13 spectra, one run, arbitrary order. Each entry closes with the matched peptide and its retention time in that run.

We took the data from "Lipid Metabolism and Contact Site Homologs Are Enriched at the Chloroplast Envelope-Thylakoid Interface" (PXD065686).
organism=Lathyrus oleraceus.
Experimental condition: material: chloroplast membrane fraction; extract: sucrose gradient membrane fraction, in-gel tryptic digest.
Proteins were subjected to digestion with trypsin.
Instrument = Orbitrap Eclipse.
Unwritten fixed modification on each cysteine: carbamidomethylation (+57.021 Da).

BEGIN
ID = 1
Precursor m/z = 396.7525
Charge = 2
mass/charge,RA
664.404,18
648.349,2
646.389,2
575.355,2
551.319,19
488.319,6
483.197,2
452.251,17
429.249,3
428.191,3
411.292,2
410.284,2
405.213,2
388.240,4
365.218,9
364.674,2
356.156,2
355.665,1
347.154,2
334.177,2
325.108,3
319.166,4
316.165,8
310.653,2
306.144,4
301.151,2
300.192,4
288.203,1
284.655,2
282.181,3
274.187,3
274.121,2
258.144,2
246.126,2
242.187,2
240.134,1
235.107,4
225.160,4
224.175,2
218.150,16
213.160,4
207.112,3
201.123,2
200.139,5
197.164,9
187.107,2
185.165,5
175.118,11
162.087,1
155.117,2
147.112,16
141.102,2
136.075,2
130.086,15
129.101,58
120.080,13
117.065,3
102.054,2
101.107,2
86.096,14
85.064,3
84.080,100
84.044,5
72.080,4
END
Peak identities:
| m/z | ion |
|---|---|
| 147.112 | y1 +K |
| 218.150 | y2 +A |
| 365.218 | y3 +F |
| 452.251 | y4 +S |
| 551.319 | y5 +V |
| 664.404 | y6 +L |
| 242.187 | b2 +KL |
| 575.355 | b5 +VSF |
| 646.389 | b6 +A |
| 129.101 | y1-H2O |
| 130.086 | y1-NH3 |
| 200.139 | y2-H2O |
| 201.123 | y2-NH3 |
| 224.175 | b2-H2O |
| 225.160 | b2-NH3 |
| 101.107 | a1 |
| 388.240 | prec-NH3++ |
| 282.181 | internal-LVS-H2O |
| 300.192 | internal-LVS |
| 306.144 | internal-SFA |
| 316.165 | internal-VSF-H2O |
| 334.177 | internal-VSF |
| 405.213 | internal-VSFA |
| 72.080 | imm. V |
| 84.080 | imm. K-NH3 |
| 86.096 | imm. L/I |
| 120.080 | imm. F |
Candidates:
  KLVSFAK, 0.99
RT (min): 18.6

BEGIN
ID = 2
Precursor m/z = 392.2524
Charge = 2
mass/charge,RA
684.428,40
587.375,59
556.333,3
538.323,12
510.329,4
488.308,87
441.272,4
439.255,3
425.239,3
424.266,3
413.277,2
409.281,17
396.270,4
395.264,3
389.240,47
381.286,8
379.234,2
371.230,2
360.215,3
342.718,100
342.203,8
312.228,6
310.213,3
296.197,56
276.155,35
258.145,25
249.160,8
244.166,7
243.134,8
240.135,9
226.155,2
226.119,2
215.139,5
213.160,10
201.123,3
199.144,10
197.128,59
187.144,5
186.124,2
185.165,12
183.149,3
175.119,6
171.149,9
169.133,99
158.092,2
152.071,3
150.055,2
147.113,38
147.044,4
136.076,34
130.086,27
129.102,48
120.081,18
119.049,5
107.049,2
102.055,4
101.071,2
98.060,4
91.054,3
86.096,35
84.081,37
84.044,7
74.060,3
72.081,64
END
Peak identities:
| m/z | ion |
|---|---|
| 147.113 | y1 +K |
| 276.155 | y2 +E |
| 389.240 | y3 +L |
| 488.308 | y4 +V |
| 587.375 | y5 +V |
| 684.428 | y6 +P |
| 342.718 | y6++ |
| 197.128 | b2 +VP |
| 296.197 | b3 +V |
| 395.264 | b4 +V |
| 129.102 | y1-H2O |
| 130.086 | y1-NH3 |
| 258.145 | y2-H2O |
| 371.230 | y3-H2O |
| 169.133 | a2 |
| 171.149 | internal-VV-CO |
| 185.165 | internal-VL-CO |
| 199.144 | internal-VV |
| 213.160 | internal-VL |
| 215.139 | internal-LE-CO |
| 243.134 | internal-LE |
| 312.228 | internal-VVL |
| 342.203 | internal-VLE |
| 409.281 | internal-PVVL |
| 441.272 | internal-VVLE |
| 538.323 | internal-PVVLE |
| 72.081 | imm. V |
| 84.044 | imm. E-H2O |
| 84.081 | imm. K-NH3 |
| 86.096 | imm. L/I |
| 102.055 | imm. E |
Candidates:
  VPVVLEK, 0.99
RT (min): 30.8

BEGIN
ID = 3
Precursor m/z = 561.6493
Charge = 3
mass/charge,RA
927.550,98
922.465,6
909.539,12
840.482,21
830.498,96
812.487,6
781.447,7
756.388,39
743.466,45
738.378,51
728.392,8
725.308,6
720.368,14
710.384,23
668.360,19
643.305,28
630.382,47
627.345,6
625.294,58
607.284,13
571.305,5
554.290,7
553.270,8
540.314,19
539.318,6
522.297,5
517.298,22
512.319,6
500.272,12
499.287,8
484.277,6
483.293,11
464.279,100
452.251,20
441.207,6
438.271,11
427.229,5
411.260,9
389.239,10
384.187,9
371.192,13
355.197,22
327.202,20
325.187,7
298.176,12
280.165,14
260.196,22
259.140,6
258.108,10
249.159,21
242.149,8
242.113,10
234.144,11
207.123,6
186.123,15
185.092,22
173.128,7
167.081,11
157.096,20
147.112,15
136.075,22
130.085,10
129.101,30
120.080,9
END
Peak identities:
| m/z | ion |
|---|---|
| 147.112 | y1 +K |
| 260.196 | y2 +L |
| 389.239 | y3 +E |
| 517.298 | y4 +Q |
| 630.382 | y5 +L |
| 743.466 | y6 +L |
| 830.498 | y7 +S |
| 927.550 | y8 +P |
| 464.279 | y8++ |
| 643.305 | b7 |
| 756.388 | b8 +I |
| 427.229 | b9++ +P |
| 129.101 | y1-H2O |
| 130.085 | y1-NH3 |
| 499.287 | y4-H2O |
| 500.272 | y4-NH3 |
| 812.487 | y7-H2O |
| 909.539 | y8-H2O |
| 384.187 | b4-H2O |
| 625.294 | b7-H2O |
| 738.378 | b8-H2O |
| 922.465 | b10-H2O |
| 728.392 | a8 |
| 157.096 | internal-PS-CO |
| 167.081 | internal-PS-H2O |
| 185.092 | internal-PS |
| 186.123 | internal-GK |
| 242.113 | internal-PSG |
| 242.149 | internal-LQ |
| 258.108 | internal-QE |
| 280.165 | internal-IPS-H2O |
| 298.176 | internal-IPS |
| 355.197 | internal-PSGI |
| 371.192 | internal-LQE |
| 411.260 | internal-IPSL |
| 452.251 | internal-PSGIP |
| 484.277 | internal-LLQE |
| 539.318 | internal-PSLLQ |
| 668.360 | internal-PSLLQE |
Candidates:
  ESGKPSGIPSLLQELK, 0.99
RT (min): 78.5

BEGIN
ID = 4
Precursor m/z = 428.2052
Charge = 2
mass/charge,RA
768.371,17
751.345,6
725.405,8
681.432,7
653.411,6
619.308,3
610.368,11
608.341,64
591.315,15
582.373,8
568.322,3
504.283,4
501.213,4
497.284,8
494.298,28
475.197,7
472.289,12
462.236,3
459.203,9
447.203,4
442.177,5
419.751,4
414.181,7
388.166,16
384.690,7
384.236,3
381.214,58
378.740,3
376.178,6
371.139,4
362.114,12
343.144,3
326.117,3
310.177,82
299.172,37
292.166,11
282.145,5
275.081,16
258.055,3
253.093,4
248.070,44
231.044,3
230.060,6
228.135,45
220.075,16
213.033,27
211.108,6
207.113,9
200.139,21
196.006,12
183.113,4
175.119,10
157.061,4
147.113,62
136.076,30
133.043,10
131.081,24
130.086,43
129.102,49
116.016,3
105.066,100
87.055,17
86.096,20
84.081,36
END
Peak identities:
| m/z | ion |
|---|---|
| 147.113 | y1 +K |
| 310.177 | y2 +Y |
| 381.214 | y3 +A |
| 494.298 | y4 +L |
| 608.341 | y5 +N |
| 768.371 | y6 +C |
| 384.690 | y6++ |
| 248.070 | b2 +SC |
| 362.114 | b3 +N |
| 475.197 | b4 +L |
| 129.102 | y1-H2O |
| 130.086 | y1-NH3 |
| 292.166 | y2-H2O |
| 591.315 | y5-NH3 |
| 751.345 | y6-NH3 |
| 376.178 | y6-NH3++ |
| 230.060 | b2-H2O |
| 220.075 | a2 |
| 447.203 | a4 |
| 200.139 | internal-NL-CO |
| 228.135 | internal-NL |
| 275.081 | internal-CN |
| 299.172 | internal-NLA |
| 388.166 | internal-CNL |
| 459.203 | internal-CNLA |
| 462.236 | internal-NLAY |
| 84.081 | imm. K-NH3 |
| 86.096 | imm. L/I |
| 87.055 | imm. N |
| 133.043 | imm. C(cam) |
| 136.076 | imm. Y |
Candidates:
  SCNLAYK, 0.99
RT (min): 15.7

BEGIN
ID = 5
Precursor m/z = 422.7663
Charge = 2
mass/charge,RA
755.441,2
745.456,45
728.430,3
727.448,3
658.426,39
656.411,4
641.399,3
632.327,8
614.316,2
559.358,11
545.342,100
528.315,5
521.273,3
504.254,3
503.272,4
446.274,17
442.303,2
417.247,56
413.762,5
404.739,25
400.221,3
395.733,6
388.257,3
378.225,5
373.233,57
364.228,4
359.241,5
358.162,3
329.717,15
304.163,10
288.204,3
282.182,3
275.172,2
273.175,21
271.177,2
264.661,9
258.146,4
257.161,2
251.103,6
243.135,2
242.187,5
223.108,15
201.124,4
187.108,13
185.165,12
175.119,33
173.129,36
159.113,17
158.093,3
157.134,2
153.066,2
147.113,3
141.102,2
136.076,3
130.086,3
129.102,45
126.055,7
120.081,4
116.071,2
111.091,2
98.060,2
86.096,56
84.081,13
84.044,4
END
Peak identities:
| m/z | ion |
|---|---|
| 175.119 | y1 +R |
| 304.163 | y2 +E |
| 417.247 | y3 +L |
| 545.342 | y4 +K |
| 273.175 | y4++ |
| 658.426 | y5 +I |
| 329.717 | y5++ |
| 745.456 | y6 +S |
| 373.233 | y6++ |
| 187.108 | b2 +VS |
| 158.093 | y1-NH3 |
| 400.221 | y3-NH3 |
| 528.315 | y4-NH3 |
| 264.661 | y4-NH3++ |
| 641.399 | y5-NH3 |
| 727.448 | y6-H2O |
| 728.430 | y6-NH3 |
| 364.228 | y6-H2O++ |
| 282.182 | b3-H2O |
| 159.113 | a2 |
| 413.762 | prec-H2O++ |
| 173.129 | internal-SI-CO |
| 201.124 | internal-SI |
| 242.187 | internal-IK |
| 243.135 | internal-LE |
| 442.303 | internal-SIKL |
| 84.044 | imm. E-H2O |
| 84.081 | imm. K-NH3 |
| 86.096 | imm. L/I |
Candidates:
  VSIKLER, 0.99
RT (min): 22.1

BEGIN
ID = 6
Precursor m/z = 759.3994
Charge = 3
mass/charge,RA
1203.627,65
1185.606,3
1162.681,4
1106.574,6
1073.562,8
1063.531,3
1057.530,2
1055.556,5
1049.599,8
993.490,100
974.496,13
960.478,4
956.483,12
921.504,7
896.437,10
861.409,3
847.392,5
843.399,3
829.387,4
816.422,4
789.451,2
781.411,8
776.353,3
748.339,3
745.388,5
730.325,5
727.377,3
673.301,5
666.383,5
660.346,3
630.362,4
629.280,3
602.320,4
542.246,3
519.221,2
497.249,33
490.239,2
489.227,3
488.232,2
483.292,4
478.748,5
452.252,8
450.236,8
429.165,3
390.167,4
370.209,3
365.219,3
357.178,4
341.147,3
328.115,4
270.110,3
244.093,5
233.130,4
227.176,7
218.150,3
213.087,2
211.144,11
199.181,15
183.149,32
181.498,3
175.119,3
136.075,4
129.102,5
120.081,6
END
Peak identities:
| m/z | ion |
|---|---|
| 218.150 | y2 +AK |
| 365.219 | y3 +F |
| 452.252 | y4 +S |
| 666.383 | y6 +TL |
| 781.411 | y7 +D |
| 896.437 | y8 +D |
| 993.490 | y9 +P |
| 497.249 | y9++ |
| 1106.574 | y10 +L |
| 1203.627 | y11 +P |
| 602.320 | y11++ |
| 227.176 | b2 +LL |
| 483.292 | b6 |
| 630.362 | b7 +F |
| 745.388 | b8 +D |
| 816.422 | b9 +A |
| 974.496 | b11 +TG |
| 1073.562 | b12 +V |
| 129.102 | y1-H2O |
| 1185.606 | y11-H2O |
| 727.377 | b8-H2O |
| 956.483 | b11-H2O |
| 1055.556 | b12-H2O |
| 199.181 | a2 |
| 183.149 | internal-PL-CO |
| 211.144 | internal-PL |
| 213.087 | internal-PD |
| 328.115 | internal-PDD |
| 429.165 | internal-PDDT |
| 542.246 | internal-PDDTL |
| 629.280 | internal-PDDTLS |
| 120.081 | imm. F |
Candidates:
  LLGGAAFDATGVPLPDDTLSFAK, 0.99
RT (min): 105.0

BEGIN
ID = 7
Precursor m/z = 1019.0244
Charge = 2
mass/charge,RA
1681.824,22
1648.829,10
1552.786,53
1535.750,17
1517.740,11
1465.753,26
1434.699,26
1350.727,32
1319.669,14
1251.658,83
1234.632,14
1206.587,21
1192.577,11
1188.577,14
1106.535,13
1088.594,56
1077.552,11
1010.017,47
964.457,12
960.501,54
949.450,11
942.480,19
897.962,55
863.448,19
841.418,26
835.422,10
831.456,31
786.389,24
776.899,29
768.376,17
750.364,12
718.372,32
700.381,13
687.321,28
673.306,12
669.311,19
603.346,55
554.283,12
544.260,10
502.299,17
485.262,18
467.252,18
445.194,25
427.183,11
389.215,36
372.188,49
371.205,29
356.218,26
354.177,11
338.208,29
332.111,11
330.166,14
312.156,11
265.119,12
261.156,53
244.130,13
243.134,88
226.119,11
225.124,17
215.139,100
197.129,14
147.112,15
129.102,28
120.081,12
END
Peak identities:
| m/z | ion |
|---|---|
| 147.112 | y1 +K |
| 261.156 | y2 +N |
| 389.215 | y3 +Q |
| 502.299 | y4 +I |
| 603.346 | y5 +T |
| 718.372 | y6 +D |
| 831.456 | y7 +L |
| 960.501 | y8 +E |
| 1088.594 | y9 +K |
| 1251.658 | y10 +Y |
| 1350.727 | y11 +V |
| 1465.753 | y12 +D |
| 1552.786 | y13 +S |
| 776.899 | y13++ |
| 1681.824 | y14 +E |
| 841.418 | y14++ |
| 897.962 | y15++ +L |
| 243.134 | b2 +EI |
| 356.218 | b3 +L |
| 485.262 | b4 +E |
| 687.321 | b6 +SD |
| 786.389 | b7 +V |
| 949.450 | b8 +Y |
| 1077.552 | b9 +K |
| 1206.587 | b10 +E |
| 1319.669 | b11 +L |
| 1434.699 | b12 +D |
| 1535.750 | b13 +T |
| 768.376 | b13++ |
| 1648.829 | b14 +I |
| 129.102 | y1-H2O |
| 244.130 | y2-NH3 |
| 371.205 | y3-H2O |
| 372.188 | y3-NH3 |
| 1234.632 | y10-NH3 |
| 225.124 | b2-H2O |
| 338.208 | b3-H2O |
| 467.252 | b4-H2O |
| 554.283 | b5-H2O |
| 669.311 | b6-H2O |
| 1188.577 | b10-H2O |
| 1517.740 | b13-H2O |
| 215.139 | a2 |
| 1010.017 | prec-H2O++ |
| 312.156 | internal-LES-H2O |
| 330.166 | internal-LES |
| 332.111 | internal-ESD |
| 445.194 | internal-LESD |
Candidates:
  EILESDVYKELDTIQNK, 0.99
RT (min): 81.5

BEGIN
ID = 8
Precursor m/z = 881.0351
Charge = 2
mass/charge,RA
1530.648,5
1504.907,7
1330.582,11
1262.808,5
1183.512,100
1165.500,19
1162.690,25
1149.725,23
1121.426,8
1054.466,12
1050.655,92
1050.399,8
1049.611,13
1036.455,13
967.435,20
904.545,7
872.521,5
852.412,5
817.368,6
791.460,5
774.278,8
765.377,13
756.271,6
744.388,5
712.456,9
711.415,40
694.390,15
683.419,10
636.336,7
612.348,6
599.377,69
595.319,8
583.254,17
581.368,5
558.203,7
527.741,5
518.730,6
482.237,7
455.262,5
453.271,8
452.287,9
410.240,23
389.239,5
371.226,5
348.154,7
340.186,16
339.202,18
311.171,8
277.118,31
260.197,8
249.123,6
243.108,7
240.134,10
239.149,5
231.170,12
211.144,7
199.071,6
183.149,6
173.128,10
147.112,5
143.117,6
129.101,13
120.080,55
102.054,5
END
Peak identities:
| m/z | ion |
|---|---|
| 147.112 | y1 +K |
| 260.197 | y2 +L |
| 389.239 | y3 +E |
| 599.377 | y5 +PL |
| 712.456 | y6 +I |
| 1050.655 | y9 +PLQ |
| 1149.725 | y10 +V |
| 1262.808 | y11 +L |
| 1504.907 | y13 +NQ |
| 612.348 | b5 |
| 711.415 | b6 +V |
| 1049.611 | b9 +PLQ |
| 1162.690 | b10 +I |
| 129.101 | y1-H2O |
| 371.226 | y3-H2O |
| 581.368 | y5-H2O |
| 239.149 | b2-H2O |
| 240.134 | b2-NH3 |
| 482.237 | b4-NH3 |
| 595.319 | b5-NH3 |
| 694.390 | b6-NH3 |
| 683.419 | a6 |
| 872.521 | prec-NH3++ |
| 339.202 | internal-PLQ |
| 340.186 | internal-PLE |
| 452.287 | internal-PLQI |
| 453.271 | internal-IPLE |
| 455.262 | internal-NQLV |
| 102.054 | imm. E |
Candidates:
  KQNQLVPLQIPLELK, 0.99
RT (min): 87.6

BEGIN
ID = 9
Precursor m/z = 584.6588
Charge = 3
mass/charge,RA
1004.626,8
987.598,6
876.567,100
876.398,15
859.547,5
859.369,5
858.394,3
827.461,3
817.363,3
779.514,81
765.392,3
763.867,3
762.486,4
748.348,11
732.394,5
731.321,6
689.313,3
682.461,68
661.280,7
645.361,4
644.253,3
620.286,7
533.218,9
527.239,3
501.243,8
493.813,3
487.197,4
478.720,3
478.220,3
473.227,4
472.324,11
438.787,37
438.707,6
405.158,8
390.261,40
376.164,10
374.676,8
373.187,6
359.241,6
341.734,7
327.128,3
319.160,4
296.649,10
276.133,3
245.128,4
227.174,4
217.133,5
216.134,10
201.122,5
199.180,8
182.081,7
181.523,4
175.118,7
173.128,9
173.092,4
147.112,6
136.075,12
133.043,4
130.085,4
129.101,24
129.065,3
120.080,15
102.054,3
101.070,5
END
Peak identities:
| m/z | ion |
|---|---|
| 175.118 | y1 +R |
| 359.241 | y3 +LA |
| 472.324 | y4 +I |
| 682.461 | y6 +PL |
| 341.734 | y6++ |
| 779.514 | y7 +P |
| 390.261 | y7++ |
| 876.567 | y8 +P |
| 438.787 | y8++ |
| 1004.626 | y9 +Q |
| 216.134 | b2 +SK |
| 376.164 | b3 +C |
| 620.286 | b5 +PF |
| 748.348 | b6 +Q |
| 374.676 | b6++ |
| 876.398 | b7 +Q |
| 438.707 | b7++ |
| 762.486 | y7-NH3 |
| 859.547 | y8-NH3 |
| 987.598 | y9-NH3 |
| 731.321 | b6-NH3 |
| 858.394 | b7-H2O |
| 859.369 | b7-NH3 |
| 478.720 | b8-NH3++ |
| 199.180 | internal-LI-CO |
| 217.133 | internal-PF-CO |
| 227.174 | internal-LI |
| 245.128 | internal-PF |
| 276.133 | internal-FQ |
| 373.187 | internal-PFQ |
| 405.158 | internal-CPF |
| 501.243 | internal-PFQQ |
| 533.218 | internal-CPFQ |
| 101.070 | imm. Q |
| 120.080 | imm. F |
| 133.043 | imm. C(cam) |
Candidates:
  SKCPFQQPPPLILAR, 0.99
RT (min): 68.7

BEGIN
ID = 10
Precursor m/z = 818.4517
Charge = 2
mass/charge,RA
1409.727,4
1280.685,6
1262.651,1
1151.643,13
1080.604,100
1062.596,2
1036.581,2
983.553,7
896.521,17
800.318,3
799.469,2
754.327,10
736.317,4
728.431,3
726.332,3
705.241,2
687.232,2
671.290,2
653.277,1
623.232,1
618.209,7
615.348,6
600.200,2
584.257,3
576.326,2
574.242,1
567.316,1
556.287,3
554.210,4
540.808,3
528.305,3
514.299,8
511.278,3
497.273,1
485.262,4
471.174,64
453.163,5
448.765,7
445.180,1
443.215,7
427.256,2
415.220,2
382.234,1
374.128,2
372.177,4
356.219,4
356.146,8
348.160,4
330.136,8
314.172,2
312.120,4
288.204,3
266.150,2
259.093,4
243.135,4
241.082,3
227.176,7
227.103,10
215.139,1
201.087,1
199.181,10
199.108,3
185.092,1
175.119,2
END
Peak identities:
| m/z | ion |
|---|---|
| 175.119 | y1 +R |
| 288.204 | y2 +L |
| 514.299 | y4 +PE |
| 615.348 | y5 +T |
| 728.431 | y6 +L |
| 799.469 | y7 +A |
| 896.521 | y8 +P |
| 448.765 | y8++ |
| 983.553 | y9 +S |
| 1080.604 | y10 +P |
| 540.808 | y10++ |
| 1151.643 | y11 +A |
| 576.326 | y11++ |
| 1280.685 | y12 +E |
| 1409.727 | y13 +E |
| 227.176 | b2 +LL |
| 356.219 | b3 +E |
| 485.262 | b4 +E |
| 497.273 | y4-NH3 |
| 1062.596 | y10-H2O |
| 567.316 | y11-H2O++ |
| 199.181 | a2 |
| 185.092 | internal-PS |
| 199.108 | internal-TP |
| 201.087 | internal-EA |
| 215.139 | internal-LT |
| 227.103 | internal-PE |
| 241.082 | internal-EE-H2O |
| 243.135 | internal-LE |
| 259.093 | internal-EE |
| 372.177 | internal-LEE |
| 443.215 | internal-LEEA |
Candidates:
  LLEEAPSPALTPELR, 0.99
RT (min): 75.3

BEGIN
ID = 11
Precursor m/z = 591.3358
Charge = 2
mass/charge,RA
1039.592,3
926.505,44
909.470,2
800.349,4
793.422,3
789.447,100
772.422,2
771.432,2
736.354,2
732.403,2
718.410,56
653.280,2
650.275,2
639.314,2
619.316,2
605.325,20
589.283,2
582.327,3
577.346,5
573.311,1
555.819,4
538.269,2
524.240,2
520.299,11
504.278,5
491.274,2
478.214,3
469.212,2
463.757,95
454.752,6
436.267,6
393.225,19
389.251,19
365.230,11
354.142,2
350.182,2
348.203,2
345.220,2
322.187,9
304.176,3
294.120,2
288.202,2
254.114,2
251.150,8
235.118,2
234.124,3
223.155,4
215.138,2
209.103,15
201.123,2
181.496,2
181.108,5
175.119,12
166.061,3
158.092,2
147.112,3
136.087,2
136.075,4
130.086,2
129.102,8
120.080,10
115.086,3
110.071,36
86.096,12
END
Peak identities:
| m/z | ion |
|---|---|
| 175.119 | y1 +R |
| 288.202 | y2 +L |
| 389.251 | y3 +T |
| 504.278 | y4 +D |
| 605.325 | y5 +T |
| 718.410 | y6 +L |
| 789.447 | y7 +A |
| 926.505 | y8 +H |
| 463.757 | y8++ |
| 1039.592 | y9 +I |
| 520.299 | y9++ |
| 555.819 | y10++ +A |
| 393.225 | b4 |
| 577.346 | b6 +AL |
| 793.422 | b8 +TD |
| 158.092 | y1-NH3 |
| 771.432 | y7-H2O |
| 772.422 | y7-NH3 |
| 454.752 | y8-H2O++ |
| 115.086 | a2 |
| 365.230 | a4 |
| 582.327 | prec-H2O++ |
| 181.108 | internal-HA-CO |
| 209.103 | internal-HA |
| 215.138 | internal-LT |
| 223.155 | internal-IH-CO |
| 251.150 | internal-IH |
| 322.187 | internal-AIH |
| 86.096 | imm. L/I |
| 110.071 | imm. H |
Candidates:
  AAIHALTDTLR, 0.99
RT (min): 41.7

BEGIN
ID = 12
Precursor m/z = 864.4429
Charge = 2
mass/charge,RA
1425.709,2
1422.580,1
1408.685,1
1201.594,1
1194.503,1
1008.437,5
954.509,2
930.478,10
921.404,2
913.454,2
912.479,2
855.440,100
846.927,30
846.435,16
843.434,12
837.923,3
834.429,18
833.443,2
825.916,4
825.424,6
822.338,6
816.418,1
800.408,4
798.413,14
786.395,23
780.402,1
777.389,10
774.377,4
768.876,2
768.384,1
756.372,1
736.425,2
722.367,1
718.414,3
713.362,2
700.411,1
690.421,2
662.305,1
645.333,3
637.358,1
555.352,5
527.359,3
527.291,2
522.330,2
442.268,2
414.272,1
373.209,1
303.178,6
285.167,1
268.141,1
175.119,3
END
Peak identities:
| m/z | ion |
|---|---|
| 175.119 | y1 +R |
| 303.178 | y2 +Q |
| 645.333 | y6 |
| 774.377 | y7 +E |
| 930.478 | y8 +R |
| 1201.594 | y11 +VGD |
| 722.367 | y13++ +LE |
| 800.408 | y14++ +R |
| 285.167 | b2 +QR |
| 527.291 | b4 +LE |
| 798.413 | b7 +VGD |
| 954.509 | b8 +R |
| 1425.709 | b13 |
| 713.362 | b13++ |
| 777.389 | b14++ +Q |
| 756.372 | y7-H2O |
| 913.454 | y8-NH3 |
| 268.141 | b2-NH3 |
| 780.402 | b7-H2O |
| 1408.685 | b13-NH3 |
| 768.384 | b14-H2O++ |
| 768.876 | b14-NH3++ |
| 855.440 | prec-H2O++ |
Candidates:
  QRLEVGDREGGVEQR, 0.99
RT (min): 17.4

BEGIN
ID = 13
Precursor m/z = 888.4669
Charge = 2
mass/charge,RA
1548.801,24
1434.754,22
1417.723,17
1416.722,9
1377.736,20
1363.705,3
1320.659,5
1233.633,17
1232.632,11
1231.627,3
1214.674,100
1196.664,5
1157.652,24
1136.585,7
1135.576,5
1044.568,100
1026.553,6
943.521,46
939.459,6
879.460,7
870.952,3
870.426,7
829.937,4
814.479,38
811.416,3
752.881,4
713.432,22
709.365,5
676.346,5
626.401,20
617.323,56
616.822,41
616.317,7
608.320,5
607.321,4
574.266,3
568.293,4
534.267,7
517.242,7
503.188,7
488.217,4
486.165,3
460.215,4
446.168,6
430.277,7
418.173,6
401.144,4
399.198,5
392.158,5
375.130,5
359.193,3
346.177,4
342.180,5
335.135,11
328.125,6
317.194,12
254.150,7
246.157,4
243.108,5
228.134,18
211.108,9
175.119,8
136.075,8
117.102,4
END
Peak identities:
| m/z | ion |
|---|---|
| 175.119 | y1 +R |
| 246.157 | y2 +A |
| 317.194 | y3 +A |
| 430.277 | y4 +I |
| 626.401 | y6 +PV |
| 713.432 | y7 +S |
| 814.479 | y8 +T |
| 943.521 | y9 +E |
| 1044.568 | y10 +T |
| 1157.652 | y11 +L |
| 1214.674 | y12 +G |
| 1377.736 | y13 +Y |
| 1434.754 | y14 +G |
| 1548.801 | y15 +N |
| 228.134 | b2 +VQ |
| 342.180 | b3 +N |
| 399.198 | b4 +G |
| 1026.553 | y10-H2O |
| 1196.664 | y12-H2O |
| 1417.723 | y14-NH3 |
| 709.365 | y14-NH3++ |
| 211.108 | b2-NH3 |
| 879.460 | prec-H2O++ |
| 243.108 | internal-QN |
| 335.135 | internal-NGY |
| 392.158 | internal-NGYG |
| 136.075 | imm. Y |
Candidates:
  VQNGYGLTETSPVIAAR, 0.99
RT (min): 62.1